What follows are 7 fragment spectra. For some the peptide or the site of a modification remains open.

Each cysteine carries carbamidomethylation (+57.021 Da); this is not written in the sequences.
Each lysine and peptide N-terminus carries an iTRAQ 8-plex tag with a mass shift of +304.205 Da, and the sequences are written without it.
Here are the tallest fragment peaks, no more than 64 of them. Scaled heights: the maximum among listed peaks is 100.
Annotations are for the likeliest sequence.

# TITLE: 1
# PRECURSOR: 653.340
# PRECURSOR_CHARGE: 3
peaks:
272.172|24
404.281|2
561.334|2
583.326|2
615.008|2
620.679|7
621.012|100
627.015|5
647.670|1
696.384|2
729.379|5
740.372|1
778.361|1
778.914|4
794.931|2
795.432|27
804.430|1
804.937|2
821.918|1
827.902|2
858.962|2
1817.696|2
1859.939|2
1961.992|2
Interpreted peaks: none made
First choice: no peptide assigned
Precursor neutral mass: 1956.998 Da

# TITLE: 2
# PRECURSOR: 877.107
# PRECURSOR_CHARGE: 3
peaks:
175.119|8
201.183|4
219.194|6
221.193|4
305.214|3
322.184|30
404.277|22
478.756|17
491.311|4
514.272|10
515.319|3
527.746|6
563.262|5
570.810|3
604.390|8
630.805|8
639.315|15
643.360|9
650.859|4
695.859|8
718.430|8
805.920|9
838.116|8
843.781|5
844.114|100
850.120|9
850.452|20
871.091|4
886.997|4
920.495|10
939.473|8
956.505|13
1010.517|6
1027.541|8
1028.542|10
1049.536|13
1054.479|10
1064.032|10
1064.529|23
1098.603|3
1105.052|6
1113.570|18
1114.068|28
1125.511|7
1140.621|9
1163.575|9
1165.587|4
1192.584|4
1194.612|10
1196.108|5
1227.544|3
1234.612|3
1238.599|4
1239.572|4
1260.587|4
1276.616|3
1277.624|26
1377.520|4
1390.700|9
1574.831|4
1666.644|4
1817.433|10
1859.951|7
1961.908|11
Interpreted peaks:
ion	m/z
parent-H3PO4+++	844.114
y5++	322.184
b9	1277.624
y19-H3PO4++ 13C	1064.529
b1	404.277
y8-H3PO4++	478.756
y8-H3PO4	956.505
b7	1049.536
y8	1054.479
y19-H3PO4++	1064.032
y9-H3PO4++	514.272
y9-H3PO4 13C	1028.542
b6	920.495
b8	1163.575
y14-H3PO4++	805.920
y10-H3PO4	1140.621
y5	643.360
b10	1390.700
b4	718.430
y9-H3PO4	1027.541
y1	175.119
b3	604.390
y9	1125.511
y8++	527.746
y9++	563.262
y10	1238.599
b9-NH3	1260.587
parent-NH3+++	871.091
b2	491.311
b12	1574.831
whole tag	305.214
y10-H3PO4++	570.810
First choice: VSINSDENNIIAPFS(ph)PNTRR via the M+1 peak 99%
Elemental formula: C102[13C]7H179N33[15N]O39P
Intensity explained: 64%
Bond coverage: 13 of 19
Precursor neutral mass: 2628.299 Da (M+1 peak)
Order not fixed by the main ion series: S5-D6, P13-S15, P16-R19

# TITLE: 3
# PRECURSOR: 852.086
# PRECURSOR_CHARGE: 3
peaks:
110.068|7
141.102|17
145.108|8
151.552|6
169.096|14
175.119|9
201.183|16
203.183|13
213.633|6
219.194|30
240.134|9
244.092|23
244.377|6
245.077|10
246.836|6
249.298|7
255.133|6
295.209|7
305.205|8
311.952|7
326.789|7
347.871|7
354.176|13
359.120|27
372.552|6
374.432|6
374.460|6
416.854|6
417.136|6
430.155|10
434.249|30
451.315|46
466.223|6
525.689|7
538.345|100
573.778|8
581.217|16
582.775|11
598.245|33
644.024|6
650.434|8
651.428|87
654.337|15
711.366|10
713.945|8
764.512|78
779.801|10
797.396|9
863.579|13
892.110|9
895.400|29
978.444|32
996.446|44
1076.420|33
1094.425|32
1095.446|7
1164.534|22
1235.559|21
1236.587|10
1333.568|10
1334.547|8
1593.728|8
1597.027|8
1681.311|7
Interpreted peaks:
ion	m/z
y2	538.345
y3	651.428
y4	764.512
y1	451.315
b7-H3PO4	996.446
PAANED internal	598.245
b7-H2O	1076.420
b7	1094.425
b1	434.249
b6-H3PO4	895.400
NED internal	359.120
NE internal	244.092
b9-H3PO4	1164.534
PA-CO internal	141.102
b3	654.337
PA internal	169.096
y5	863.579
PAAN internal	354.176
ED internal	245.077
ANED internal	430.155
PAA internal	240.134
whole tag	305.205
b7 13C	1095.446
First choice: EGYGS(ph)DTPAANEDVILSK 95%; else EGYGSDT(ph)PAANEDVILSK 5%
Elemental formula: C93[13C]14H173N26[15N]2O41P
Intensity explained: 64%
Bond coverage: 8 of 17
Precursor neutral mass: 2553.236 Da
Order not fixed by the main ion series: G2-Y3, G4-T7, P8-D13

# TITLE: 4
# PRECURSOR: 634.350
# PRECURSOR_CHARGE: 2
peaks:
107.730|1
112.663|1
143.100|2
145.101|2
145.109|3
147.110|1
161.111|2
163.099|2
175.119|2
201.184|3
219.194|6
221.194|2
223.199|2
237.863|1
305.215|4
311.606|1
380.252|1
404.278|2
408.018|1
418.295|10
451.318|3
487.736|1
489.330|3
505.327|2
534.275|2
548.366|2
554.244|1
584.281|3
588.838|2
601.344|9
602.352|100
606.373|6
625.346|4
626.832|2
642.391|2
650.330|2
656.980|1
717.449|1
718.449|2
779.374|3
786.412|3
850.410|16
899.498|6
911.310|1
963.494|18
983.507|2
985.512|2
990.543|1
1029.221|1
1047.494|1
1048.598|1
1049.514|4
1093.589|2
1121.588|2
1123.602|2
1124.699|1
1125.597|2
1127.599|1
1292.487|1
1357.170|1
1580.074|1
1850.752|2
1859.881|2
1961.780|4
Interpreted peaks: none made
First choice: not identified
Precursor neutral mass: 1266.685 Da

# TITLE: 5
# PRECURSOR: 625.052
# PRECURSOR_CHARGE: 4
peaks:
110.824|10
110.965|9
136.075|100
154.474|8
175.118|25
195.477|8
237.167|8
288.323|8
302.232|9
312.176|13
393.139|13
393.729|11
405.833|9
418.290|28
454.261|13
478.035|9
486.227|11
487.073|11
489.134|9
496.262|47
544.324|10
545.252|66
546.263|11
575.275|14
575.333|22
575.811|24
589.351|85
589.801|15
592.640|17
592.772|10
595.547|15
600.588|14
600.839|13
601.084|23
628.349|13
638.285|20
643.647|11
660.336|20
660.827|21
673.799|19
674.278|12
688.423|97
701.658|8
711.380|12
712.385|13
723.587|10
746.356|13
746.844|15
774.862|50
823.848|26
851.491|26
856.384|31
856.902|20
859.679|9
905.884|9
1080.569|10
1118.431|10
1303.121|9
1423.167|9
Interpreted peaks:
ion	m/z
Imm-Y	136.075
b5	688.423
b4	589.351
y8++	545.252
y15-H3PO4++	774.862
y8-H3PO4++	496.262
y16-H3PO4++	856.384
b1	418.290
y15++	823.848
b6	851.491
y1	175.118
y12-H3PO4++ 13C	660.827
y12-H3PO4++	660.336
y10++	638.285
y11++	673.799
y14-H3PO4++	746.356
YGGD internal	393.139
y2	312.176
y5-NH3	711.380
b9	1080.569
First choice: IGGGVYGGDAAGEPPS(ph)PYRHR 99%
Elemental formula: C99[13C]7H162N32[15N]O35P
Intensity explained: 61%
Bond coverage: 10 of 20
Precursor neutral mass: 2496.179 Da
Order not fixed by the main ion series: G7-D9, G12-E13, P14-R19

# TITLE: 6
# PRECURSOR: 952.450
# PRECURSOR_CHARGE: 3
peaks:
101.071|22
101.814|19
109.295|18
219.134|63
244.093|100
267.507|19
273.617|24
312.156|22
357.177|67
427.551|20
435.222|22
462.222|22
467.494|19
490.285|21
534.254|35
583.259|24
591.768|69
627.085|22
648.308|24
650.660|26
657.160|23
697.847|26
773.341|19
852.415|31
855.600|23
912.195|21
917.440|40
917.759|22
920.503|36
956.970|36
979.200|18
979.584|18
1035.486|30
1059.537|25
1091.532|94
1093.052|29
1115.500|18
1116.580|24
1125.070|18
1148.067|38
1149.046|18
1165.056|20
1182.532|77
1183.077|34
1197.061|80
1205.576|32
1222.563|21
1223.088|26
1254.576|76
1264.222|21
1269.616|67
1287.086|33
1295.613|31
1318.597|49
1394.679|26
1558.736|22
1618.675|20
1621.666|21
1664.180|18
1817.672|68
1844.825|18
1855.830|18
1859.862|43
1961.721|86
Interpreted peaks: none made
First choice: no reliable match
Precursor neutral mass: 2854.328 Da

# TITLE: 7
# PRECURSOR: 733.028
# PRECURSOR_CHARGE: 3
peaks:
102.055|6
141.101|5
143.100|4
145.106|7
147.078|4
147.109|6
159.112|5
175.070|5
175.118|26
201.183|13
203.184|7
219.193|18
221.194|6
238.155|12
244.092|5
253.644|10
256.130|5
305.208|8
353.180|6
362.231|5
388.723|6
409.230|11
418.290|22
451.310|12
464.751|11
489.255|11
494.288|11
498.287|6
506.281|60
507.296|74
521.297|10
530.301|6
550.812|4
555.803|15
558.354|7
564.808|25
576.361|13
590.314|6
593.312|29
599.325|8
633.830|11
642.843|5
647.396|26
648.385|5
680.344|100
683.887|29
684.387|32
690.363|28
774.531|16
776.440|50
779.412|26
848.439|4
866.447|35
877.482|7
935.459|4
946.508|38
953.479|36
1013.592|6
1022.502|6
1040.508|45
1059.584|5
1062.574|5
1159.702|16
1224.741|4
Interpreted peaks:
ion	m/z
y6	680.344
y4	506.281
b5	776.440
y10	1040.508
b7-H3PO4	946.508
y9	953.479
y8	866.447
y5	593.312
y1	175.118
b4	647.396
y7	779.412
b1	418.290
b3	576.361
y3	409.230
y4-NH3	489.255
y4++	253.644
whole tag	305.208
b3-H2O	558.354
b6	877.482
Imm-E	102.055
y10-H2O	1022.502
b8-H3PO4	1059.584
SS internal	175.070
y9-H2O	935.459
SS-CO internal	147.078
y8-H2O	848.439
First choice: LGTAETS(ph)LSSSVSSPPHR 90%
Elemental formula: C82[13C]7H150N26[15N]O35P
Intensity explained: 57%
Bond coverage: 14 of 17
Precursor neutral mass: 2196.062 Da
Order not fixed by the main ion series: G2-T3, S7-L8, P16-H17

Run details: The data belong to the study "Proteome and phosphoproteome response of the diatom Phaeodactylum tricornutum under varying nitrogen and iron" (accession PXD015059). In terms of species, the sample is from Phaeodactylum tricornutum. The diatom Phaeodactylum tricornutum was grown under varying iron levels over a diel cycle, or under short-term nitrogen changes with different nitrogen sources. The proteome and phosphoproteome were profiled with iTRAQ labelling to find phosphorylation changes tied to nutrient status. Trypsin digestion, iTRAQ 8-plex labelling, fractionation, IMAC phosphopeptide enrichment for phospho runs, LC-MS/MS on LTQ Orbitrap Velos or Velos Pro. The instrument used was LTQ Orbitrap Velos.